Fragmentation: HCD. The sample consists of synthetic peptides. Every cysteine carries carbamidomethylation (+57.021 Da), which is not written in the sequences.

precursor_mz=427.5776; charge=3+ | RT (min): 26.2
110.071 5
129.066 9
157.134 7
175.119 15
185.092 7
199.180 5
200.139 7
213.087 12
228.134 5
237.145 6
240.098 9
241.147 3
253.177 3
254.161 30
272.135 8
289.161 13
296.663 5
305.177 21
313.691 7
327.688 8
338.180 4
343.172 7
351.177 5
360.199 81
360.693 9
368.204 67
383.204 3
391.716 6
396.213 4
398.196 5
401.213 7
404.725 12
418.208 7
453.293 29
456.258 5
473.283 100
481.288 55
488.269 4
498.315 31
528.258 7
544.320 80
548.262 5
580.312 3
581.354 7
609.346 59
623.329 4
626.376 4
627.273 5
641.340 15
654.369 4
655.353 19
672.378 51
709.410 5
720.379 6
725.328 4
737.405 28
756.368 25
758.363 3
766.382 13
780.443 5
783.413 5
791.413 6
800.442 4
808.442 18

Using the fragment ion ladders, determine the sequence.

Since the precursor at m/z 427.5776 has charge 3+, its neutral mass is 1279.711 Da.

y ions in order from the C-terminus, measured from water plus a proton (19.018):
y1 175.119: +156.101 = R
y2 289.161: +114.042 = N
y3 360.199: +71.038 = A
y4 473.283: +113.084 = L/I
y5 544.320: +71.037 = A
y6 672.378: +128.058 = Q
y7 800.442: +128.064 = Q
From the final y ion to the full peptide (MH+): 480.28 = residues left unassigned

b-ion series, N-terminus onward, starting at 1.007 (a proton):
b2 254.161: +253.154 = a gap that could be P + R
b3 368.204: +114.043 = N
b4 481.288: +113.084 = L/I
b5 609.346: +128.058 = Q
b6 737.405: +128.059 = Q
b7 808.442: +71.037 = A

The steps fix {253.154}NLQQALANR, where a mass stands for residues that they leave open. I and L are not distinguished.

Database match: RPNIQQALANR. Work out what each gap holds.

253.154: RP, 253.154 by calculation
Total: 1279.711 Da calculated, 1279.711 Da from the precursor.

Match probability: 0.99
Fragment annotation:
175.119 → y1
200.139 → int NI-CO
228.134 → int NI
237.145 → y4++
241.147 → b4++
254.161 → b2
272.135 → y2-NH3
289.161 → y2
296.663 → b5-NH3++
305.177 → b5++
343.172 → y3-NH3
351.177 → b3-NH3
360.199 → y3
360.693 → b6-NH3++
368.204 → b3
396.213 → b7-NH3++
404.725 → b7++
453.293 → a4
456.258 → y4-NH3
473.283 → y4
481.288 → b4
488.269 → b9-NH3++
544.320 → y5
581.354 → a5
609.346 → b5
655.353 → y6-NH3
672.378 → y6
709.410 → a6
720.379 → b6-NH3
737.405 → b6
780.443 → a7
783.413 → y7-NH3
791.413 → b7-NH3
800.442 → y7
808.442 → b7